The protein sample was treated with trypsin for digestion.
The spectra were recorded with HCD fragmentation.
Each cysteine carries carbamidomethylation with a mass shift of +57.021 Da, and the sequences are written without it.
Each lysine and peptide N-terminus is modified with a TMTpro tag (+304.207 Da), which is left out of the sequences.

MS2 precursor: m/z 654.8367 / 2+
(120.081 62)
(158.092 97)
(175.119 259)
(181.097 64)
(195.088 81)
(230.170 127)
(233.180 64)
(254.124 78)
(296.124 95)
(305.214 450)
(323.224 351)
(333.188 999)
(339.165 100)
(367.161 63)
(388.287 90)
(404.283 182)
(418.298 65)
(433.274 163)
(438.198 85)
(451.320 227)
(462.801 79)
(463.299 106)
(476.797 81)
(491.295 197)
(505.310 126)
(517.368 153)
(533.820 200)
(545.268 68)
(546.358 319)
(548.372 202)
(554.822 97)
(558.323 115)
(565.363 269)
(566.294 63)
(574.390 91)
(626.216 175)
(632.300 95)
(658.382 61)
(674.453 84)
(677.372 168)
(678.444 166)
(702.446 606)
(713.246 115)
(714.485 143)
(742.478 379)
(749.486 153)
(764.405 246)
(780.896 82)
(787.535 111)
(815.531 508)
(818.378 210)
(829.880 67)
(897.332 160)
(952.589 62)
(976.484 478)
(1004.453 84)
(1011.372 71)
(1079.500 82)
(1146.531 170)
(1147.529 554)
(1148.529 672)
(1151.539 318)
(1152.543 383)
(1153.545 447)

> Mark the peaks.
175.119: y1 +R, 333.188: y3 +GT, 545.268: y5 +PD, 632.300: y6 +S, 818.378: y7 +W, 491.295: b1 +W, 677.372: b2 +W, 764.405: b3 +S, 976.484: b5 +PD, 158.092: y1-NH3, 463.299: a1, 305.214: cleaved tag

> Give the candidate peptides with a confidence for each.
WWSPDGTR
Conf.: 95%
Next best: none in contention

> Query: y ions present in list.
y1, y3, y5, y6 and y7.

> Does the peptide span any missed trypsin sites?
Missed sites: 0.